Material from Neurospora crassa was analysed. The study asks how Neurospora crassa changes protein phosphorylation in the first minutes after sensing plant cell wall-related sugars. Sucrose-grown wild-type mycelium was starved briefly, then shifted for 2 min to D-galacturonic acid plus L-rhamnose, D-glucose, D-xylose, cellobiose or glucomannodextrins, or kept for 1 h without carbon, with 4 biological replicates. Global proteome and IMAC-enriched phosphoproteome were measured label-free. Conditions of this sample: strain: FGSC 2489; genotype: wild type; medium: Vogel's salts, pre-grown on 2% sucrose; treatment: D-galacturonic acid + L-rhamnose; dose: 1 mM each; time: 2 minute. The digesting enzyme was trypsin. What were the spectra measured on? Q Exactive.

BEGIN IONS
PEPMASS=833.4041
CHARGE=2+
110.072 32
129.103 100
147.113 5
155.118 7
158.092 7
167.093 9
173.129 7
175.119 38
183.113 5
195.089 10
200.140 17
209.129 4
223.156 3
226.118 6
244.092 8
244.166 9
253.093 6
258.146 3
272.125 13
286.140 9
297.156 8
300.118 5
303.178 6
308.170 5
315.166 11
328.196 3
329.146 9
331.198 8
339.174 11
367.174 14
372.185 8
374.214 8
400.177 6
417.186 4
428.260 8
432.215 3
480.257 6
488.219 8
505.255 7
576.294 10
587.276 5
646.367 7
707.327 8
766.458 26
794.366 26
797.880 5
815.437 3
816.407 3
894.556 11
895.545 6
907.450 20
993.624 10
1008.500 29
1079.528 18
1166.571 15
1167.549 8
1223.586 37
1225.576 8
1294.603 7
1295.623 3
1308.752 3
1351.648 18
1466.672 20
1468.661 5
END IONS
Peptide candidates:
- AKDGAGSATLSMAMAGAR: secure
Mods: none
Molecular formula: C66H116N22O24S2
Precursor mass error: -2.3 ppm
Share of listed intensity explained: 47%
Bond coverage: 16 of 17
Neutral mass: 1664.794 Da
Fragment ions: y1 175.119, y13 1223.586, y10 1008.500, y8 794.366, y9 907.450, y16 1466.672, y11 1079.528, y15 1351.648, b2 200.140, y12 1166.571, b3 315.166, y6 576.294, b4 372.185, y5-NH3 488.219, internal DGA 244.092, b3-H2O 297.156, y4 374.214, y7 707.327, y14 1294.603, y1-NH3 158.092, y5 505.255, y3 303.178, y17^2 797.880, b7 587.276, b2-NH3 183.113